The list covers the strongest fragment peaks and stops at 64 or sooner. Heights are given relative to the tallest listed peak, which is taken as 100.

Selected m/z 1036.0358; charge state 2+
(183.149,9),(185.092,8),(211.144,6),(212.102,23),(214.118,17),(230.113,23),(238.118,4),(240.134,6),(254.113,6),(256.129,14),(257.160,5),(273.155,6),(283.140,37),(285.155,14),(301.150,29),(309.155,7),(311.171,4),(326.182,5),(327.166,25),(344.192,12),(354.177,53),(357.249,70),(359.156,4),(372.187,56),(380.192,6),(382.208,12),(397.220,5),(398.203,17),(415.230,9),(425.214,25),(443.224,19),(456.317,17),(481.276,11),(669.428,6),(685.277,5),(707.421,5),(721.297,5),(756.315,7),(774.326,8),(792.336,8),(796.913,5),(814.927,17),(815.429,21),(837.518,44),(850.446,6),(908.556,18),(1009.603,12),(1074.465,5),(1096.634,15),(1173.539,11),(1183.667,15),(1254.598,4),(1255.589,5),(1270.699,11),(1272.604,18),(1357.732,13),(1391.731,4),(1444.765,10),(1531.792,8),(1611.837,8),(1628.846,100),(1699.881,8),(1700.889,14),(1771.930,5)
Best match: ASAAAAPSSSSSSTAPANVVPIK
Confidence in the match: 99%
Precursor error: -1.1 ppm | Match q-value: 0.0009 | Protein: Acetyl-CoA hydrolase (CTHT_0015140, G0S1X1) | Location: 673-695 | Protein's organism: Chaetomium thermophilum | Peptide ends: one end was not made by the enzyme
Assigned peaks: 183.15 -> int(PI-CO) | 185.09 -> int(PS) | 211.14 -> int(PI) | 212.10 -> b3-H2O | 214.12 -> int(NV) | 230.11 -> b3 | 238.12 -> int(APS-H2O) | 240.13 -> int(AAP) | 256.13 -> int(APS) | 273.16 -> a4 | 283.14 -> b4-H2O | 285.16 -> int(ANV) | 301.15 -> b4 | 311.17 -> int(AAAP) | 327.17 -> int(AAPS) | 344.19 -> a5 | 354.18 -> b5-H2O | 357.25 -> y3 | 359.16 -> int(PSSS) | 372.19 -> b5 | 382.21 -> int(PANV) | 415.23 -> a6 | 425.21 -> b6-H2O | 443.22 -> b6 | 456.32 -> y4 | 481.28 -> int(PANVV) | 669.43 -> y6 | 814.93 -> y17++ | 815.43 -> y17++ 13C | 837.52 -> y8 | 850.45 -> y18++ | 908.56 -> y9 | 1009.60 -> y10 | 1096.63 -> y11 | 1183.67 -> y12 | 1270.70 -> y13 | 1357.73 -> y14 | 1444.77 -> y15 | 1531.79 -> y16 | 1628.85 -> y17 | 1699.88 -> y18 | 1700.89 -> y18 13C

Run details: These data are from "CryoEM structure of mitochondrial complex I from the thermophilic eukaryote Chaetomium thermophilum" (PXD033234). Organism of origin: Thermochaetoides thermophila. Purified complex I reduced with TCEP, alkylated with IAA, digested on S-Trap, C18 desalted; nanoLC on 50 cm C18 column, 45 min gradient, Orbitrap Fusion Lumos data-dependent HCD. Sample details: material: purified mitochondrial complex I. Proteolysis was carried out with trypsin. Fragment spectra were generated by HCD and measured on Orbitrap Fusion Lumos.